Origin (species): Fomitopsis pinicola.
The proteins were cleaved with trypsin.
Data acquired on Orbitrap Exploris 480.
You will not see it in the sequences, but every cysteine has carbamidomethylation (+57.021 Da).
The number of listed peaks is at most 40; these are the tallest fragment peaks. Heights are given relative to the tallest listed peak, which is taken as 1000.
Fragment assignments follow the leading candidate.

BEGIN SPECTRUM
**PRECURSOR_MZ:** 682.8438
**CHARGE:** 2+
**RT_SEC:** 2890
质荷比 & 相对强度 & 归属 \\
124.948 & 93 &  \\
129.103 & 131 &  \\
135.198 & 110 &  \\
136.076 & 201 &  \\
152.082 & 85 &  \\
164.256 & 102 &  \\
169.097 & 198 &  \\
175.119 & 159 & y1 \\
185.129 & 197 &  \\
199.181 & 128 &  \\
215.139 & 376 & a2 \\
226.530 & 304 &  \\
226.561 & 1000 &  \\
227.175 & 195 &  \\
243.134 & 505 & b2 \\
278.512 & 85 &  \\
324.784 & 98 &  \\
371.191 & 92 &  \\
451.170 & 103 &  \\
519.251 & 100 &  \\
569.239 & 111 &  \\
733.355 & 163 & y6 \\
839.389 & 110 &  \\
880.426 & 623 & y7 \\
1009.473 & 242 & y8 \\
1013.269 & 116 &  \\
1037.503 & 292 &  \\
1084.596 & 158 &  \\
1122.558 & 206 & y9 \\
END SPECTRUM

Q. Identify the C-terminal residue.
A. The residue is arginine (R).

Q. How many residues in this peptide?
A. 11 amino acid residues.

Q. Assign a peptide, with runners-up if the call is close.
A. ELLEFQNTQSR, probability 99%

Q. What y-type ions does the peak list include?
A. y1, y6, y7, y8 and y9.

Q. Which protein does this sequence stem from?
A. YMC020W-like alpha/beta hydrolase domain-containing protein (FOMPIDRAFT_1026058, S8DN67, Fomitopsis schrenkii), residues 778 to 788.

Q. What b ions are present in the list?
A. b2.

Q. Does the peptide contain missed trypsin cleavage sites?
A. It has none.